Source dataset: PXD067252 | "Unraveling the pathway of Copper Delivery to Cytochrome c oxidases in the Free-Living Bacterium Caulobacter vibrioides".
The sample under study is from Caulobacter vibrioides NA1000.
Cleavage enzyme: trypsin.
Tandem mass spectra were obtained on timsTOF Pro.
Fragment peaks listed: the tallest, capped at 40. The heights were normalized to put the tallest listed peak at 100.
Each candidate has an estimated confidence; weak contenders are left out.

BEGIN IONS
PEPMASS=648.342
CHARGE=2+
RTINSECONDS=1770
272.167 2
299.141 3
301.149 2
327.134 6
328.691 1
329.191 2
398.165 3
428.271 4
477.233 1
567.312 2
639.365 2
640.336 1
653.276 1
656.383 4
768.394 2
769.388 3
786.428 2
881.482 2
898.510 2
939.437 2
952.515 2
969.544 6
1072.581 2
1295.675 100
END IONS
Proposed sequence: YYALEIDRPR
Chance of being right: 0.99
Modified residues: none; Theoretical neutral mass: 1294.6670 Da; Bond coverage: 5 of 9; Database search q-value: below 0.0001; Protein's organism: Caulobacter vibrioides; Observed mass: 1294.669 Da
Fragment assignments: 1295.675: precursor, 969.544: y8, 327.134: b2, 428.271: y3, 656.383: y5, 299.141: a2, 398.165: b3, 639.365: y5-NH3, 768.394: y6-NH3, 952.515: y8-NH3, 272.167: y2, 898.510: y7, 881.482: y7-NH3, 328.691: y5²⁺, 477.233: internal-YALE